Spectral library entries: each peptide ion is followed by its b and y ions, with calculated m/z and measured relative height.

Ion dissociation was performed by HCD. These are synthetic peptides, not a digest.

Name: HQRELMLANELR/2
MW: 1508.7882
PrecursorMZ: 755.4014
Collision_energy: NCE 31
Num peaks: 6
175.119 60 y(1)
266.125 20 b(2)
288.203 100 y(2)
611.803 20 b(10)++
1088.577 20 y(9)
1222.600 40 b(10)

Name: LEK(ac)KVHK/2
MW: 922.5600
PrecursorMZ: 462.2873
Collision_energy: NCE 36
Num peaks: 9
147.113 100 y(1)
284.172 57 y(2)
341.224 15 y(5)++
383.240 39 y(3)
413.239 15 b(3)
511.335 16 y(4)
640.403 17 b(5)
681.441 74 y(5)
810.483 61 y(6)

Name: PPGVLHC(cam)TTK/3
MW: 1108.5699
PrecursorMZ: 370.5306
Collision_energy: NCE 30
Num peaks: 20
147.113 33 y(1)
248.160 16 y(2)
252.134 4 b(3)
301.176 6 b(6)++
323.652 13 y(5)++
349.208 16 y(3)
351.203 22 b(4)
380.195 16 y(6)++
381.192 9 b(7)++
429.729 7 y(7)++
458.239 36 y(8)++
464.287 31 b(5)
506.766 100 y(9)++
509.239 57 y(4)
601.346 13 b(6)
646.298 57 y(5)
759.382 43 y(6)
761.376 4 b(7)
858.450 12 y(7)
915.472 44 y(8)

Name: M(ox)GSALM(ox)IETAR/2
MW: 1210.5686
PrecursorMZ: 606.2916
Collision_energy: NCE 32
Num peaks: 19
175.119 15 y(1)
205.064 100 b(2)
246.156 12 y(2)
292.096 33 b(3)
347.204 33 y(3)
363.133 18 b(4)
368.687 7 y(6)++
425.229 13 y(7)++
460.747 2 y(8)++
476.246 61 y(4)
504.263 3 y(9)++
532.774 2 y(10)++
589.330 79 y(5)
623.253 5 b(6)
736.366 92 y(6)
849.450 56 y(7)
920.487 50 y(8)
1007.519 23 y(9)
1064.541 18 y(10)

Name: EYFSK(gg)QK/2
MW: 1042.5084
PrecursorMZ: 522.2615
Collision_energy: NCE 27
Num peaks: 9
147.113 12 y(1)
275.171 18 y(2)
293.113 29 b(2)
376.208 41 y(5)++
457.740 7 y(6)++
517.309 30 y(3)
604.341 93 y(4)
751.410 100 y(5)
914.473 4 y(6)

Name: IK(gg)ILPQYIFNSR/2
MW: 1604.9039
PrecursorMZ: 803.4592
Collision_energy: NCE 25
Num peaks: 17
175.119 2 y(1)
262.151 1 y(2)
356.229 19 b(2)
376.194 2 y(3)
469.313 28 b(3)
512.764 2 y(8)++
523.262 7 y(4)
582.397 37 b(4)
636.346 4 y(5)
746.917 10 y(11)++
799.410 5 y(6)
807.509 2 b(6)
970.572 1 b(7)
1024.521 100 y(8)
1083.656 3 b(8)
1137.605 37 y(9)
1250.689 45 y(10)

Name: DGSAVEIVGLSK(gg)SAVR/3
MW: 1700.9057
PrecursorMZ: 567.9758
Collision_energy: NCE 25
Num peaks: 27
173.056 33 b(2)
175.119 15 y(1)
260.088 42 b(3)
274.187 7 y(2)
331.125 26 b(4)
337.701 5 y(5)++
345.224 9 y(3)
381.217 26 y(6)++
430.193 15 b(5)
432.257 26 y(4)
437.759 9 y(7)++
466.270 38 y(8)++
515.804 51 y(9)++
559.236 5 b(6)
572.346 38 y(10)++
636.867 94 y(11)++
672.320 7 b(7)
674.394 18 y(5)
686.401 100 y(12)++
721.920 55 y(13)++
761.426 59 y(6)
765.436 33 y(14)++
793.947 3 y(15)++
874.510 14 y(7)
931.532 87 y(8)
1030.600 34 y(9)
1143.684 7 y(10)